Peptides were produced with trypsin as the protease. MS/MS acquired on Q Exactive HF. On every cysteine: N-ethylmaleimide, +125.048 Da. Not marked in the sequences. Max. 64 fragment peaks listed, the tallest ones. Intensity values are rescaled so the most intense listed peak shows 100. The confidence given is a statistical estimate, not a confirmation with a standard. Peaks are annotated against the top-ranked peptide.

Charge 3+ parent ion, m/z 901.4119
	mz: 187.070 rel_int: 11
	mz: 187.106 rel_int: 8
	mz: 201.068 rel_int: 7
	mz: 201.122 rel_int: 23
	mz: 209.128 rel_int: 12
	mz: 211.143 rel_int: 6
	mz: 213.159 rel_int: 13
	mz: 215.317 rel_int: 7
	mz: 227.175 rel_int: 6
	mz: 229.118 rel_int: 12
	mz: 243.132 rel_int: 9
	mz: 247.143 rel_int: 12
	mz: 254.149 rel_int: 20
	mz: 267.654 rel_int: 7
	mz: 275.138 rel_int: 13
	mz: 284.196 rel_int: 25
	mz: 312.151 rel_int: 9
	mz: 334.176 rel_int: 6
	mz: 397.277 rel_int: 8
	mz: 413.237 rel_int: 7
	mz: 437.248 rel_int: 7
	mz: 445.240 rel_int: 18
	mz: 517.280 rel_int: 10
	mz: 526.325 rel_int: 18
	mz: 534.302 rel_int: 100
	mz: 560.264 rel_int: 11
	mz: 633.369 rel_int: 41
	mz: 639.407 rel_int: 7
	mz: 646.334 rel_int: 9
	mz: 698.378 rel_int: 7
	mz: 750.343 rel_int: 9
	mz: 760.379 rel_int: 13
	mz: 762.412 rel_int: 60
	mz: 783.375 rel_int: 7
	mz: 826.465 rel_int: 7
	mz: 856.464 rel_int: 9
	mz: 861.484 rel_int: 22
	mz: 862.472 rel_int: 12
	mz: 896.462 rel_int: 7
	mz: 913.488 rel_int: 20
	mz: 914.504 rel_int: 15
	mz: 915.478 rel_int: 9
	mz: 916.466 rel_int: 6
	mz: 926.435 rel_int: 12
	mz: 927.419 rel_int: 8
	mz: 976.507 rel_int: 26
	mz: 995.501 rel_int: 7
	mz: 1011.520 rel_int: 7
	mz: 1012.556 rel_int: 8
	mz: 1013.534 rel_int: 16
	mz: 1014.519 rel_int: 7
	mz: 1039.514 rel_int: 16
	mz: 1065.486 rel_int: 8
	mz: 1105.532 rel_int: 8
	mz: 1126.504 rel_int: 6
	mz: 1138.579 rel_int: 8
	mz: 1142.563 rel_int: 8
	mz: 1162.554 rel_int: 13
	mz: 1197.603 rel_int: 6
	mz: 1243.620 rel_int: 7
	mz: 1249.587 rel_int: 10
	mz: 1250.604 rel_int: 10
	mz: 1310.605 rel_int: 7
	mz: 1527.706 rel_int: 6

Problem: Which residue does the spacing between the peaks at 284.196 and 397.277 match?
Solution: Here the gap is 113.081, a match for leucine or isoleucine (L/I) with its residue mass of 113.084.

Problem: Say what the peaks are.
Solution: 437.248 (y3) | 534.302 (y4) | 267.654 (y4^2) | 633.369 (y5) | 762.412 (y6) | 861.484 (y7) | 976.507 (y8) | 1105.532 (y9) | 1162.554 (y10) | 1249.587 (y11) | 284.196 (b3) | 397.277 (b4) | 526.325 (b5) | 639.407 (b6) | 517.280 (y4-NH3) | 187.070 (GE internal) | 201.122 (VE-CO internal) | 213.159 (LV internal) | 229.118 (VE internal) | 243.132 (LE internal)

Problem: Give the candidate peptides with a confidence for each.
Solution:
  ALVLELCCNDESGEDVEVPYVR [99%]

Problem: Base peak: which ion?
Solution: At m/z 534.302 the ion is y4, which denotes the last 4 residues (PYVR), charge 1+.

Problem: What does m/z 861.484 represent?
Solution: The peak at m/z 861.484 is assigned to y7, which represents the last 7 residues (VEVPYVR), charge 1+.

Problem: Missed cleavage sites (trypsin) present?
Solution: No site was missed.

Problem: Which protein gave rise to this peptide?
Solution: Ubiquitin-like modifier-activating enzyme 1 (Uba1, Q5U300), residues 1033 to 1054.